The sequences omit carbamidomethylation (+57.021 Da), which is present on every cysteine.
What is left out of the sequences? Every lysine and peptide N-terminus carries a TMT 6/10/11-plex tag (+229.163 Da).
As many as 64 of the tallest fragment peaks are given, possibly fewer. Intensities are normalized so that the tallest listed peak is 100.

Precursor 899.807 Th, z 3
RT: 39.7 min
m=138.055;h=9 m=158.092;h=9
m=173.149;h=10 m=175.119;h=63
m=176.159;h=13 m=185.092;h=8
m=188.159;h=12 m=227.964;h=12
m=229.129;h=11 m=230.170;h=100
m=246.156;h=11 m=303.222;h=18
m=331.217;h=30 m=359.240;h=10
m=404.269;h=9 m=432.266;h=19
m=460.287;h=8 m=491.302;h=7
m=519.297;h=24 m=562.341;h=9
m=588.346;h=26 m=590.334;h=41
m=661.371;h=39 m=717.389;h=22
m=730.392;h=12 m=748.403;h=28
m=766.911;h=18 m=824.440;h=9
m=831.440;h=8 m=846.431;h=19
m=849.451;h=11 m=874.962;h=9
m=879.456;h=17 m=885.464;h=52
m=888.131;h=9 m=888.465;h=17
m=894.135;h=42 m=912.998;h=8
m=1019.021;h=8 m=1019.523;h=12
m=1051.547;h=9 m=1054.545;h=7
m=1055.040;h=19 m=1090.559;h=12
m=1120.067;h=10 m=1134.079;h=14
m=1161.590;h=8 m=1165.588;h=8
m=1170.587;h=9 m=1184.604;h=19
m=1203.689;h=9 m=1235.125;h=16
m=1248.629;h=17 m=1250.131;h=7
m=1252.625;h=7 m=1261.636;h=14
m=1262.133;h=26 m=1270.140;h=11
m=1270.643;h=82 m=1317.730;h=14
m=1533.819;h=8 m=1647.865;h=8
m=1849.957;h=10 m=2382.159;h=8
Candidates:
1. TTSAASTTTNSQNKEEQTIAR (confident, 99%)
Calculated mass: 2696.3983 Da | Intensity explained: 58% | Protein match: Obelus (obe, Q9VF56) | Location: 32-52 | Organism: Drosophila melanogaster | Order not fixed by the main ion series: none
Marked peaks: y1 +R = 175.119 | y2 +A = 246.156 | y3 +I = 359.240 | y4 +T = 460.287 | y5 +Q = 588.346 | y6 +E = 717.389 | y7 +E = 846.431 | y8 +K = 1203.689 | y9 +N = 1317.730 | y11²⁺ +SQ = 766.911 | y16²⁺ = 1019.021 | y17²⁺ +A = 1054.545 | b1 +T = 331.217 | b2 +T = 432.266 | b3 +S = 519.297 | b4 +A = 590.334 | b5 +A = 661.371 | b6 +S = 748.403 | b7 +T = 849.451 | b9 +TT = 1051.547 | b10 +N = 1165.588 | b11 +S = 1252.625 | y1-NH3 = 158.092 | y2-NH3 = 229.129 | b6-H2O = 730.392 | b7-H2O = 831.440 | a1 = 303.222 | a2 = 404.269 | a3 = 491.302 | a4 = 562.341 | parent-NH3³⁺ = 894.135 | intact tag = 230.170 | y16²⁺ M+1 = 1019.523

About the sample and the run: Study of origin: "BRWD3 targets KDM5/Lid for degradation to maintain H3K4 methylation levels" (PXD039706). Sample source (organism): Drosophila melanogaster. Experimental condition: material: embryos; time: 18-24 h after egg laying; extract: anti-HA immunoprecipitation; mixed conditions: BRWD3-HA IP and Oregon-R control IP, 3 replicates each. Digest: trypsin. The fragmentation method was HCD, and the measurements were made on Orbitrap Fusion.